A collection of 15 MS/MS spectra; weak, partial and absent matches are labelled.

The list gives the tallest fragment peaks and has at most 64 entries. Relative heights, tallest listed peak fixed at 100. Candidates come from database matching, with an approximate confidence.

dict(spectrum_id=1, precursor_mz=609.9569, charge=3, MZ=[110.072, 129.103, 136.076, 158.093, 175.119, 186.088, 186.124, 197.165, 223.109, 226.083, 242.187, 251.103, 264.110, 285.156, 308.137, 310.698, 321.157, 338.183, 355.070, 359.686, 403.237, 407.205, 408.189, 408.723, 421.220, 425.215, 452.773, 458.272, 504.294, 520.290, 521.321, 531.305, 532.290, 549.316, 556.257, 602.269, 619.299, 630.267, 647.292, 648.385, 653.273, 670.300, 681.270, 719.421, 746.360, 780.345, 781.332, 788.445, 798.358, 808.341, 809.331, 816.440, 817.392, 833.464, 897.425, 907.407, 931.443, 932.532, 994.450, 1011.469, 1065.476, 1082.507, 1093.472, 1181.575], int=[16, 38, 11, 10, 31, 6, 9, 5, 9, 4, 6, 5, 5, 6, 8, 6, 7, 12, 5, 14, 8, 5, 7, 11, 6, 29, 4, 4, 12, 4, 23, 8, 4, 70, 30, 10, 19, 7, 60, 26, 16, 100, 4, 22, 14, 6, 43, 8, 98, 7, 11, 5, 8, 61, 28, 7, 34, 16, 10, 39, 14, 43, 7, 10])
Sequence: KIS(ph)THVANVQNMSYR
Est. probability: 0.75
Runners-up: KIST(ph)HVANVQNMSYR (confidence 0.25)
Too few site-determining ions to place the modification firmly.
Observed mass: 1826.849 Da
Assignments for the leading candidate:
175.119  y1
338.183  y2
425.215  y3
556.257  y4
670.300  y5
798.358  y6
897.425  y7
1011.469  y8
1082.507  y9
1181.575  y10
242.187  b2
647.292  b5
746.360  b6
817.392  b7
931.443  b8
158.093  y1-NH3
321.157  y2-NH3
407.205  y3-H2O
408.189  y3-NH3
653.273  y5-NH3
780.345  y6-H2O
781.332  y6-NH3
994.450  y8-NH3
1065.476  y9-NH3
549.316  b5-H3PO4
630.267  b5-NH3
648.385  b6-H3PO4
719.421  b7-H3PO4
833.464  b8-H3PO4
932.532  b9-H3PO4
619.299  a5
186.088  int(AN)
223.109  int(SY-CO)
251.103  int(SY)
285.156  int(VAN)
110.072  immonium H
136.076  immonium Y

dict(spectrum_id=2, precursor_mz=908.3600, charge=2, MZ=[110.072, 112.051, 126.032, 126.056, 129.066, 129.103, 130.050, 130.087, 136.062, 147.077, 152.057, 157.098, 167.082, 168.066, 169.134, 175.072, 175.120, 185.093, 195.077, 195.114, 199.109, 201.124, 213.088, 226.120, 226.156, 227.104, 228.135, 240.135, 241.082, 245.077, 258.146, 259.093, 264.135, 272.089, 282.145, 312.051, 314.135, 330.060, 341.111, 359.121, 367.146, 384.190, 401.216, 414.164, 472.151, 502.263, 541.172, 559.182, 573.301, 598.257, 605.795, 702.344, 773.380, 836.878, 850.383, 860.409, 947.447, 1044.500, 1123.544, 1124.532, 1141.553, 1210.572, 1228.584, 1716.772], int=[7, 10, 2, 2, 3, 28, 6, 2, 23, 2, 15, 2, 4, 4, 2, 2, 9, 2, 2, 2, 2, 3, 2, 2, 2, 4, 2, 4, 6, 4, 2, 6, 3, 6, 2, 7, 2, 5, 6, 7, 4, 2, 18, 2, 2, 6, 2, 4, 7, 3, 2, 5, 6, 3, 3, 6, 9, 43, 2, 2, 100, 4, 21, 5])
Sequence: SSDS(ph)MSPPSSAEATPER
Est. probability: 0.60
Runners-up: SSDSMS(ph)PPSSAEATPER (confidence 0.25); S(ph)SDSMSPPSSAEATPER (confidence 0.05)
Too few site-determining ions to place the modification firmly.
Observed mass: 1814.705 Da
Assignments for the leading candidate:
175.120  y1
401.216  y3
502.263  y4
573.301  y5
702.344  y6
773.380  y7
860.409  y8
947.447  y9
1044.500  y10
1141.553  y11
1228.584  y12
175.072  b2
384.190  y3-NH3
1123.544  y11-H2O
1124.532  y11-NH3
1210.572  y12-H2O
605.795  y12-H2O(2+)
272.089  b3-H2O
359.121  b4-H3PO4
147.077  a2
157.098  int(SP-CO)
167.082  int(SP-H2O)
185.093  int(SP)
195.114  int(PP)
199.109  int(TP)
227.104  int(PE)
264.135  int(SPP-H2O)
282.145  int(SPP)

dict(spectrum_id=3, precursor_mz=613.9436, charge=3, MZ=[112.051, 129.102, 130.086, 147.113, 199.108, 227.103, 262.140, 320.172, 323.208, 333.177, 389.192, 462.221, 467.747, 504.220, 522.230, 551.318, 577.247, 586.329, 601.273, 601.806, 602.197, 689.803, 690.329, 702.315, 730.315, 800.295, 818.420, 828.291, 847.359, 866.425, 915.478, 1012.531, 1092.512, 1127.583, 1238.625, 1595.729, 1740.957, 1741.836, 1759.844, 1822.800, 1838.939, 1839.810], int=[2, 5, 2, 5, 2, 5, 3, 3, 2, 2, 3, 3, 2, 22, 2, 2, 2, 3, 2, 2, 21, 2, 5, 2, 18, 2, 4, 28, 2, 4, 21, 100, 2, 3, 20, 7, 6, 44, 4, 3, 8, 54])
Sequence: RYS(ph)DPEPPKLDEADK
Est. probability: 0.99
Monoisotopic mass: 1838.8088 Da
Mass error: +0.1 ppm
Explained intensity: 80%
Observed mass: 1838.809 Da
Assignments:
147.113  y1
262.140  y2
333.177  y3
462.221  y4
577.247  y5
690.329  y6
818.420  y7
915.478  y8
1012.531  y9
1238.625  y11
320.172  b2
602.197  b4
828.291  b6
689.803  b11(2+)
847.359  b14(2+)
129.102  y1-H2O
130.086  y1-NH3
389.192  b3-H3PO4
504.220  b4-H3PO4
601.273  b5-H3PO4
730.315  b6-H3PO4
1595.729  b14-H3PO4
800.295  a6
1839.810  parent
199.108  int(PE-CO)
227.103  int(PE)
323.208  int(PPK)
551.318  int(PPKLD)

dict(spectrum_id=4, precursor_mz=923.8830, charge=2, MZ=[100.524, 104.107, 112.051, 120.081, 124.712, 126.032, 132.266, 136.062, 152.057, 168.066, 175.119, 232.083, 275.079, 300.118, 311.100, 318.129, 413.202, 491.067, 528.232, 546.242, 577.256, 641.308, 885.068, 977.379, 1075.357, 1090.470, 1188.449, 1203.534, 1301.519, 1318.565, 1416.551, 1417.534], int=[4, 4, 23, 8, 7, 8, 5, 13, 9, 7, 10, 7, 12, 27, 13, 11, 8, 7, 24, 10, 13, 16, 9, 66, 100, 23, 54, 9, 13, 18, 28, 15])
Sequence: ESTIDLISDDT(ph)SDEAR
Est. probability: 0.55
Runners-up: ESTIDLIS(ph)DDTSDEAR (confidence 0.25); ESTIDLISDDTS(ph)DEAR (confidence 0.10)
Too few site-determining ions to place the modification firmly.
Observed mass: 1845.751 Da
Assignments for the leading candidate:
175.119  y1
577.256  y5
1075.357  y9
1188.449  y10
1301.519  y11
1416.551  y12
318.129  b3
546.242  b5
977.379  y9-H3PO4
1090.470  y10-H3PO4
1318.565  y12-H3PO4
300.118  b3-H2O
413.202  b4-H2O
528.232  b5-H2O
641.308  b6-H2O
1417.534  y12 13C

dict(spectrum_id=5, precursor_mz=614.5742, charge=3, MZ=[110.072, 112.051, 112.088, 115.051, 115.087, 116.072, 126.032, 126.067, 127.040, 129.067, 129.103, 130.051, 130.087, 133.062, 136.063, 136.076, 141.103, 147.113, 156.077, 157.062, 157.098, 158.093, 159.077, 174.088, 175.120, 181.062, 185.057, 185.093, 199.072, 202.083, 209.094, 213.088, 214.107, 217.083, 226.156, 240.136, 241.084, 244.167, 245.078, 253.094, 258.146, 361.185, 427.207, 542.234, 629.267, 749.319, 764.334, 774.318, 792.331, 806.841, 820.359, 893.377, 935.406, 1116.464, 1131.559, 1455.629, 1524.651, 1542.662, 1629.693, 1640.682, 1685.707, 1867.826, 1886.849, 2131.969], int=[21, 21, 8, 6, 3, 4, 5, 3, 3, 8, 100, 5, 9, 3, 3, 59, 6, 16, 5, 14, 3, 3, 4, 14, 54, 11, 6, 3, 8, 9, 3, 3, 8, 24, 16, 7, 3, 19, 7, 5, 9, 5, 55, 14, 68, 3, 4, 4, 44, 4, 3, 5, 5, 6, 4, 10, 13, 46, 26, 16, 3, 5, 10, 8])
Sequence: NSSSRYS(ph)STYSDHDR
Est. probability: 0.30
Runners-up: NSSS(ph)RYSSTYSDHDR (confidence 0.30); NSSSRYSS(ph)TYSDHDR (confidence 0.25); NSS(ph)SRYSSTYSDHDR (confidence 0.15)
Too few site-determining ions to place the modification firmly.
Observed mass: 1840.701 Da
Assignments for the leading candidate:
175.120  y1
427.207  y3
214.107  y3(2+)
542.234  y4
629.267  y5
792.331  y6
893.377  y7
202.083  b2
158.093  y1-NH3
774.318  y6-H2O
1455.629  y12-H3PO4
1542.662  y13-H3PO4
1629.693  y14-H3PO4
185.057  b2-NH3
764.334  b7-H3PO4
174.088  a2
253.094  int(DH)
110.072  immonium H
112.088  immonium R-NH3
136.076  immonium Y

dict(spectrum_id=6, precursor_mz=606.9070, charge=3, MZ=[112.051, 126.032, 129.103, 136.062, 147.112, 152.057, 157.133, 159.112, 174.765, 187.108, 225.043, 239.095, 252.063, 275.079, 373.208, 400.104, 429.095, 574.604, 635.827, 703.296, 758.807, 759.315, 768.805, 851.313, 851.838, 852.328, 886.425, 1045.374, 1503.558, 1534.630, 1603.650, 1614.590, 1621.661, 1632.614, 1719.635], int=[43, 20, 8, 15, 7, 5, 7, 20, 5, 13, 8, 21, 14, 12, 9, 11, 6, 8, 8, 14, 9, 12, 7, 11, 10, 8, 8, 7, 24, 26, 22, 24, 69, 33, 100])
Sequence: VSEASYHTSDSDS(ph)PEK
Est. probability: 0.65
Runners-up: VSEASYHTSDS(ph)DSPEK (confidence 0.15); VSEASYHTS(ph)DSDSPEK (confidence 0.05)
Too few site-determining ions to place the modification firmly.
Observed mass: 1817.699 Da
Assignments for the leading candidate:
147.112  y1
373.208  y3
1045.374  y9
1503.558  y13
1632.614  y14
1719.635  y15
187.108  b2
129.103  y1-H2O
759.315  y7-H3PO4
703.296  y13-H3PO4(2+)
1534.630  y14-H3PO4
1614.590  y14-H2O
1621.661  y15-H3PO4
851.313  y15-H2O(2+)
159.112  a2

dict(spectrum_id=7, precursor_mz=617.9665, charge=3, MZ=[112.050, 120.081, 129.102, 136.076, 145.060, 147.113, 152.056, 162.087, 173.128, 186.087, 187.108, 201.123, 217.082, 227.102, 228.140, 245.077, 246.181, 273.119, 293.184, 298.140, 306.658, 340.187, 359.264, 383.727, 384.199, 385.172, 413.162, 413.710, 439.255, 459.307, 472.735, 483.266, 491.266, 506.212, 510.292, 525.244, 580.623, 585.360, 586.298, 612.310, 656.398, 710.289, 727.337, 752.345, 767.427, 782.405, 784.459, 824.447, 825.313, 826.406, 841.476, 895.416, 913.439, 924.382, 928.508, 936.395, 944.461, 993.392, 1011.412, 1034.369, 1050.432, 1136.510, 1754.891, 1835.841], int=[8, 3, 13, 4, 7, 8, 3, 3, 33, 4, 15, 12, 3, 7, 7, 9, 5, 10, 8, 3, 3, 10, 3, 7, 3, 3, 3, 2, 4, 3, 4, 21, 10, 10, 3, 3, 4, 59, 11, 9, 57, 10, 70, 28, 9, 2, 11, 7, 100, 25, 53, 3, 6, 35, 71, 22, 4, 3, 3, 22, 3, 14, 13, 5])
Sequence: RSAS(ph)VEDVSGQAPEIVK
Est. probability: 0.70
Runners-up: RS(ph)ASVEDVSGQAPEIVK (confidence 0.25)
Too few site-determining ions to place the modification firmly.
Observed mass: 1850.878 Da
Assignments for the leading candidate:
147.113  y1
246.181  y2
359.264  y3
585.360  y5
293.184  y5(2+)
656.398  y6
784.459  y7
841.476  y8
928.508  y9
710.289  b6
825.313  b7
413.162  b7(2+)
924.382  b8
1011.412  b9
506.212  b9(2+)
129.102  y1-H2O
767.427  y7-NH3
383.727  y7-H2O(2+)
824.447  y8-NH3
384.199  b4-H3PO4
483.266  b5-H3PO4
306.658  b6-H3PO4(2+)
727.337  b7-H3PO4
826.406  b8-H3PO4
413.710  b8-H3PO4(2+)
913.439  b9-H3PO4
1050.432  b10-H2O
145.060  int(SG)
186.087  int(GQ)
187.108  int(VS)
217.082  int(ED-CO)
227.102  int(PE)
245.077  int(ED)
273.119  int(SGQ)
298.140  int(APE)
340.187  int(PEI)
439.255  int(PEIV)

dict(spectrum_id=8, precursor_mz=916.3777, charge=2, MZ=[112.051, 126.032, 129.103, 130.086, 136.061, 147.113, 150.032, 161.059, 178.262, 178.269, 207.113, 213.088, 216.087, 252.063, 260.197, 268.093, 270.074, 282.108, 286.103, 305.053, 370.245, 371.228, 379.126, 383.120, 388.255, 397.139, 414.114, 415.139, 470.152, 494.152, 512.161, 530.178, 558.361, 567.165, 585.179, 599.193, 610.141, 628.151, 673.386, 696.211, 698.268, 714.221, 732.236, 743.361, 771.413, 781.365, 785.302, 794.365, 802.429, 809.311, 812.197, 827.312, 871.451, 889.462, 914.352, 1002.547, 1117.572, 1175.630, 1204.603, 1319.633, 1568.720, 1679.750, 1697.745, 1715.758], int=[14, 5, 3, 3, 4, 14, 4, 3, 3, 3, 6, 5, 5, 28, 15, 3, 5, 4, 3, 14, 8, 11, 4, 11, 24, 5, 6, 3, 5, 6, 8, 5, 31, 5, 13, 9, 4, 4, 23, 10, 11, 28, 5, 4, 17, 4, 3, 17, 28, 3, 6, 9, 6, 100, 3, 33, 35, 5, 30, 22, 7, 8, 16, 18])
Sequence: (ac)-ST(ph)SDDSDLSEDGIQLK
Est. probability: 0.55
Runners-up: (ac)-STS(ph)DDSDLSEDGIQLK (confidence 0.25); (ac)-S(ph)TSDDSDLSEDGIQLK (confidence 0.15)
Too few site-determining ions to place the modification firmly.
Observed mass: 1830.741 Da
Assignments for the leading candidate:
147.113  y1
260.197  y2
388.255  y3
558.361  y5
673.386  y6
802.429  y7
889.462  y8
1002.547  y9
1117.572  y10
1204.603  y11
1319.633  y12
628.151  b5
129.103  y1-H2O
130.086  y1-NH3
370.245  y3-H2O
371.228  y3-NH3
871.451  y8-H2O
213.088  b2-H3PO4
530.178  b5-H3PO4
610.141  b5-H2O
732.236  b7-H3PO4
812.197  b7-H2O

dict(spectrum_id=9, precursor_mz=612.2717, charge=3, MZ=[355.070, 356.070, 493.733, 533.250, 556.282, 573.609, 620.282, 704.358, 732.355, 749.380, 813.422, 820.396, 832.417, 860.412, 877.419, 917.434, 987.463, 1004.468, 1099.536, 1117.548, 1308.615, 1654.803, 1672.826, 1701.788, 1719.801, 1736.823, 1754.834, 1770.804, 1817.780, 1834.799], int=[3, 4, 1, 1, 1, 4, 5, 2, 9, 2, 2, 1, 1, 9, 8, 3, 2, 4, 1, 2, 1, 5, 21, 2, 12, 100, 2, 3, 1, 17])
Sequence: GSRQPS(ph)HQGSISGM(ox)GPR
Est. probability: 0.55
Runners-up: GS(ph)RQPSHQGSISGM(ox)GPR (confidence 0.35)
Too few site-determining ions to place the modification firmly.
Observed mass: 1833.793 Da
Assignments for the leading candidate:
533.250  y5
620.282  y6
820.396  y8
877.419  y9
556.282  y6-CH4SO
813.422  y9-CH4SO
987.463  y10-H2O
1308.615  y13-H3PO4
732.355  b7-H3PO4
860.412  b8-H3PO4
917.434  b9-H3PO4
1004.468  b10-H3PO4
1117.548  b11-H3PO4
1834.799  parent

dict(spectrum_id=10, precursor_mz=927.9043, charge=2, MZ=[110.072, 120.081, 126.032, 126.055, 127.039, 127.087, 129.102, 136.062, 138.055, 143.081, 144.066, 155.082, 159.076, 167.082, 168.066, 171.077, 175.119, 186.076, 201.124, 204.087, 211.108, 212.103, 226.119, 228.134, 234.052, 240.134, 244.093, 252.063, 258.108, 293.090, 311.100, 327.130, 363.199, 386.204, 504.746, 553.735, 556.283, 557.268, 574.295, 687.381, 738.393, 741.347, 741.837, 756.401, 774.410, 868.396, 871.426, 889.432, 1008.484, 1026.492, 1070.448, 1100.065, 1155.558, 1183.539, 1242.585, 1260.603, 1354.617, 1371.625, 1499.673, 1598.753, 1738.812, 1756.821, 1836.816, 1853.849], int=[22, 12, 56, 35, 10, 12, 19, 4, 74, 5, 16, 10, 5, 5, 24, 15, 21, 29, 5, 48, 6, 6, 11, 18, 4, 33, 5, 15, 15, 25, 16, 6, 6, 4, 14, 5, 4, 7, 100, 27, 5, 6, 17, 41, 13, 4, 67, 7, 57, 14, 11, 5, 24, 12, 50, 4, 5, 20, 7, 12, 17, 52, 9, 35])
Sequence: GTVQESFHDS(ph)LPNTSR
Est. probability: 0.99
Monoisotopic mass: 1853.7945 Da
Mass error: -0.3 ppm
Explained intensity: 48%
Observed mass: 1853.794 Da
Assignments:
175.119  y1
363.199  y3
574.295  y5
687.381  y6
553.735  y9(2+)
159.076  b2
386.204  b4
556.283  y5-H2O
557.268  y5-NH3
756.401  y7-H3PO4
871.426  y8-H3PO4
1008.484  y9-H3PO4
504.746  y9-H3PO4(2+)
1155.558  y10-H3PO4
1242.585  y11-H3PO4
1371.625  y12-H3PO4
1598.753  y14-H3PO4
240.134  b3-H2O
868.396  b8-H2O
1070.448  b10-H3PO4
1183.539  b11-H3PO4
201.124  int(TV)
212.103  int(PN)
228.134  int(VQ)
258.108  int(QE)
110.072  immonium H
120.081  immonium F

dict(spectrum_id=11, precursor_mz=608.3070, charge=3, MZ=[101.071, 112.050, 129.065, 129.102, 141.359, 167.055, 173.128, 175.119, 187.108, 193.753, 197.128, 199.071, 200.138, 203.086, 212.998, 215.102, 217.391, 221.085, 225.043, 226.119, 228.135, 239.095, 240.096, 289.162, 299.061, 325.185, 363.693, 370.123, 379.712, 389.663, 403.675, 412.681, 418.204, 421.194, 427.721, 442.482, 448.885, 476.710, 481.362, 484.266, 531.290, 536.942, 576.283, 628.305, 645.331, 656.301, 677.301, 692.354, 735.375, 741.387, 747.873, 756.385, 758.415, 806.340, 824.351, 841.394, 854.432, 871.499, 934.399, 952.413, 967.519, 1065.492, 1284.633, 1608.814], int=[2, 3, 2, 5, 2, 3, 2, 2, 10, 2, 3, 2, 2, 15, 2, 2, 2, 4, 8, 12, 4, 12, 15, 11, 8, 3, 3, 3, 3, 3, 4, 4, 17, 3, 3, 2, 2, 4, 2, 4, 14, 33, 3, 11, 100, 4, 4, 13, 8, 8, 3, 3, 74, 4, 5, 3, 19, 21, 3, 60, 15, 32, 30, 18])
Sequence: KLS(ph)QASEQIINLENR
Est. probability: 0.65
Runners-up: KLSQAS(ph)EQIINLENR (confidence 0.35)
Too few site-determining ions to place the modification firmly.
Observed mass: 1821.899 Da
Assignments for the leading candidate:
175.119  y1
289.162  y2
418.204  y3
531.290  y4
645.331  y5
758.415  y6
379.712  y6(2+)
871.499  y7
824.351  b7
412.681  b7(2+)
952.413  b8
476.710  b8(2+)
1065.492  b9
628.305  y5-NH3
741.387  y6-NH3
677.301  b6-H2O
806.340  b7-H2O
363.693  b7-H3PO4(2+)
403.675  b7-H2O(2+)
854.432  b8-H3PO4
934.399  b8-H2O
427.721  b8-H3PO4(2+)
967.519  b9-H3PO4
484.266  b9-H3PO4(2+)
200.138  int(IN-CO)
228.135  int(IN)
101.071  immonium Q

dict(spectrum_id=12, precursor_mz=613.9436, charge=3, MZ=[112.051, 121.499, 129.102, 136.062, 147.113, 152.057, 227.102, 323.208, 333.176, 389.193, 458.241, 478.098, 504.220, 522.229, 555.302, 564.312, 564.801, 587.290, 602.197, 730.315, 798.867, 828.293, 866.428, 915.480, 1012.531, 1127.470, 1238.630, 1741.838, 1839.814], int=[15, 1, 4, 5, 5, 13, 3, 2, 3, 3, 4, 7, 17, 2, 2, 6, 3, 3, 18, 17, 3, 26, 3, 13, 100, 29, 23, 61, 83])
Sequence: RYS(ph)DPEPPKLDEADK
Est. probability: 0.90
Monoisotopic mass: 1838.8088 Da
Mass error: +0.1 ppm
Explained intensity: 67%
Observed mass: 1838.809 Da
Assignments:
147.113  y1
333.176  y3
915.480  y8
458.241  y8(2+)
1012.531  y9
1238.630  y11
602.197  b4
828.293  b6
129.102  y1-H2O
389.193  b3-H3PO4
504.220  b4-H3PO4
730.315  b6-H3PO4
1839.814  parent
227.102  int(PE)
323.208  int(PPK)

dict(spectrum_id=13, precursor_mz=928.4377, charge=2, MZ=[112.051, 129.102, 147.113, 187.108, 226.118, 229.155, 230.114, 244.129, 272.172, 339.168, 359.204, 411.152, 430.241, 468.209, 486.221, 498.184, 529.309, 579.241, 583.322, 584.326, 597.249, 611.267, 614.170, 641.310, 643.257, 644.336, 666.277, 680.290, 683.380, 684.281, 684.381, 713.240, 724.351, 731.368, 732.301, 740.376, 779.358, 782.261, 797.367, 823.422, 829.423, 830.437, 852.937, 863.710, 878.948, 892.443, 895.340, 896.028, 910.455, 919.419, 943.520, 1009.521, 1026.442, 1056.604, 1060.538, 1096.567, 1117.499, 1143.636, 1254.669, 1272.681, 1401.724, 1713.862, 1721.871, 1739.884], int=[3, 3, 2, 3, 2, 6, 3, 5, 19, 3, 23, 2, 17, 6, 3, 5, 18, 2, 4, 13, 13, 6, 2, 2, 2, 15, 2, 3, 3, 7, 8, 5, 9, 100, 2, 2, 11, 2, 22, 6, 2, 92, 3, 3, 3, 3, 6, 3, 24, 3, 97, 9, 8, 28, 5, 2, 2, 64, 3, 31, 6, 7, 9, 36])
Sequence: VSTS(ph)EESLLVSDVASPR
Est. probability: 0.55
Runners-up: VST(ph)SEESLLVSDVASPR (confidence 0.35); VS(ph)TSEESLLVSDVASPR (confidence 0.05)
Too few site-determining ions to place the modification firmly.
Observed mass: 1854.861 Da
Assignments for the leading candidate:
272.172  y2
359.204  y3
430.241  y4
529.309  y5
644.336  y6
731.368  y7
830.437  y8
943.520  y9
1056.604  y10
1143.636  y11
1272.681  y12
1401.724  y13
187.108  b2
713.240  b6
1026.442  b9
1254.669  y12-H2O
486.221  b5-H3PO4
782.261  b7-H2O
895.340  b8-H2O

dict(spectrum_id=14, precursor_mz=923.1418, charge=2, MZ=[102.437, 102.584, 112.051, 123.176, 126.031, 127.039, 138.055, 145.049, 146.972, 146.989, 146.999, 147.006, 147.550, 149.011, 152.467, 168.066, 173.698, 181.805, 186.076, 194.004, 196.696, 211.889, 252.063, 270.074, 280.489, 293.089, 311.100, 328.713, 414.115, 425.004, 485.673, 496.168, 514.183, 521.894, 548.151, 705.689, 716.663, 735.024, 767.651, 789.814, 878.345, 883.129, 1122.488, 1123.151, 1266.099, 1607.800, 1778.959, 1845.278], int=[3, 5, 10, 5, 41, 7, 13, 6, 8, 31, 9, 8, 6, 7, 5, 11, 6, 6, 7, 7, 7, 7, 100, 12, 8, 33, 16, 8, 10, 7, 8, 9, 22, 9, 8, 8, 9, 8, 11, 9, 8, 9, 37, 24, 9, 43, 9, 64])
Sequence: no reliable match
Observed mass: 1844.269 Da

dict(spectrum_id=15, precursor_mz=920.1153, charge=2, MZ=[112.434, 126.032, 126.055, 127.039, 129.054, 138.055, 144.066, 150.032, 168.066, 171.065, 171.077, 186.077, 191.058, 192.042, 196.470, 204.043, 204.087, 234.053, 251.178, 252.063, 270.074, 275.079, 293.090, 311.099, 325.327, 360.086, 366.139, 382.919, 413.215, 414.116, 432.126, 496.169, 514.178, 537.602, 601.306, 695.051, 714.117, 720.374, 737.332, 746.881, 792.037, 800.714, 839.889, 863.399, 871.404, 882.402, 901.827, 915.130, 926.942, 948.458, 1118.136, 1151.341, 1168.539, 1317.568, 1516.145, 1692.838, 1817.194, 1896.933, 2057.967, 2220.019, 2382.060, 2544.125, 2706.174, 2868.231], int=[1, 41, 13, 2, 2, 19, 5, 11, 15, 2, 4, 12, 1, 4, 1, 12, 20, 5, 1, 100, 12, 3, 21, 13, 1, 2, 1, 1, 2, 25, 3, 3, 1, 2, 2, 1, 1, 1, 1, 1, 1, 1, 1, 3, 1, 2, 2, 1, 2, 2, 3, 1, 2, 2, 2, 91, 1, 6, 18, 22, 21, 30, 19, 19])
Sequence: not identified
Observed mass: 1838.216 Da

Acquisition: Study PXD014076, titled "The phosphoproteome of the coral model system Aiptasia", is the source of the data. Organism: Exaiptasia diaphana. Phosphoproteomics of the sea anemone Aiptasia comparing aposymbiotic (symbiont-free) and symbiotic anemones. Urea lysis, FASP trypsin/Lys-C digestion, high pH reversed-phase fractionation, TiO2 phosphopeptide enrichment, nanoLC on C18 with Q Exactive HF (DDA) or Orbitrap Fusion Lumos (DIA). The sample: material: whole anemones; extract: TiO2 phosphopeptide enrichment after high pH fractionation. The protease used was trypsin. These are deconvoluted peaks, so an ion of higher charge, the precursor included, can appear at its 1+ m/z.